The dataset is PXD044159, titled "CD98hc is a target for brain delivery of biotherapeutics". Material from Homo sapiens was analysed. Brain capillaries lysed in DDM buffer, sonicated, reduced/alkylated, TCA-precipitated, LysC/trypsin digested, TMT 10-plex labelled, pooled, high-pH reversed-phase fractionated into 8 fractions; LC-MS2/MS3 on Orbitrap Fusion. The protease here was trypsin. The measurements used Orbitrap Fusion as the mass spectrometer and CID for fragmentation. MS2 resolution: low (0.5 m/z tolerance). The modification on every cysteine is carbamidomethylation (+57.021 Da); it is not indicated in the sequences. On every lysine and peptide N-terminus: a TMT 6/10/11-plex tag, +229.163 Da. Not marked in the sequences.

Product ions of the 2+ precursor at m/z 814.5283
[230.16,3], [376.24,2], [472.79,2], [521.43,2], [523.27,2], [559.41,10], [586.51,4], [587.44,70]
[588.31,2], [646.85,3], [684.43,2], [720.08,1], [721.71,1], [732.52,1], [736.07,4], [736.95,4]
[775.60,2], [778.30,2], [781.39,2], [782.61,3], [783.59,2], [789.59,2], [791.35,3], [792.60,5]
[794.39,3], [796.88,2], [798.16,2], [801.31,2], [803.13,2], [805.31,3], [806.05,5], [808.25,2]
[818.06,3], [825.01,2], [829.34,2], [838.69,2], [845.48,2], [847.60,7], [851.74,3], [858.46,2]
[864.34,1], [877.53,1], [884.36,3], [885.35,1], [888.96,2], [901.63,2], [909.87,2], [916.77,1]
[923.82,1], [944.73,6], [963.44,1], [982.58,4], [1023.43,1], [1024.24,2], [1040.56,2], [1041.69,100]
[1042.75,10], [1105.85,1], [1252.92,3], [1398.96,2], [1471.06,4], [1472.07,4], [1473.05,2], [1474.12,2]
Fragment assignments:
376.24 y1
523.27 y2
847.60 y5
944.73 y6
1041.69 y7
521.43 y7 2+
587.44 b1
684.43 b2
1252.92 b7
559.41 a1
588.31 b1 isotope
1042.75 y7 isotope
Interpretation: KPPPNLFK
Confidence: 98%
Could also be: none in contention
Theoretical neutral mass: 1627.0430 Da
Precursor mass error: -0.6 ppm
Intensity explained: 64%
Backbone bonds with an ion: 5 of 7
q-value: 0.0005
Source protein: Calpain-2 catalytic subunit (CAPN2, P17655)
Protein positions: 219-226
Protein's organism: Homo sapiens
Precursor neutral mass: 1627.042 Da
Residues whose order the peaks leave open: P4-L6